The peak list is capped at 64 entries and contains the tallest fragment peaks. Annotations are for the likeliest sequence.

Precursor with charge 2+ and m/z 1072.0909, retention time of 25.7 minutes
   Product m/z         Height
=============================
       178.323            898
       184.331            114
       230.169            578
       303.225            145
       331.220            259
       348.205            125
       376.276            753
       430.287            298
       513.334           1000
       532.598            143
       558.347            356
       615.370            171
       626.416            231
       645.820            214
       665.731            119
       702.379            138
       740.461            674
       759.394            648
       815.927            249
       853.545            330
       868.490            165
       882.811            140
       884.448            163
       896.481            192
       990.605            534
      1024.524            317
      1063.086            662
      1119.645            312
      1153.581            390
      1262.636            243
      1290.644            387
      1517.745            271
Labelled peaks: 513.334 y2 | 376.276 y1 | 740.461 y4 | 1063.086 p-H2O^2+ | 759.394 b12^2+ | 230.169 cleaved tag | 990.605 y6 | 1153.581 b9 | 1290.644 b10 | 558.347 b3 | 853.545 y5 | 1024.524 b8 | 1119.645 y7 | 430.287 b2 | 1517.745 b12 | 331.220 b1 | 815.927 b13^2+ | 1262.636 a10 | 626.416 y3 | 645.820 b10^2+ | 896.481 b7 | 615.370 b4 | 884.448 b14^2+ | 303.225 a1
First choice: (tmt)-TVQGSGHQEHINIHK(tmt) [near certain, 99%]
PTMs: a TMT 6/10/11-plex tag on the N-terminus and a TMT 6/10/11-plex tag on K15 | Chemical formula: C87[13C]8H153N27[15N]2O27 | Calculated mass: 2142.1700 Da | Precursor error: -1.3 ppm | Bonds covered: 12 of 14 | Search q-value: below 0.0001 | Protein match: Src substrate cortactin (CTTN, Q14247) | Location: 43-57 | Species: Homo sapiens | Observed mass: 2142.167 Da | Order not shown by the fragments: S5-H7

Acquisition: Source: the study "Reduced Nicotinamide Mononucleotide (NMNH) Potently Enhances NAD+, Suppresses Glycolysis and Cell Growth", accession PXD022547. Source organism: Homo sapiens. Sample details: material: cultured cells. Proteins were cut into peptides with trypsin. Which instrument and fragmentation? Orbitrap Fusion Lumos and HCD.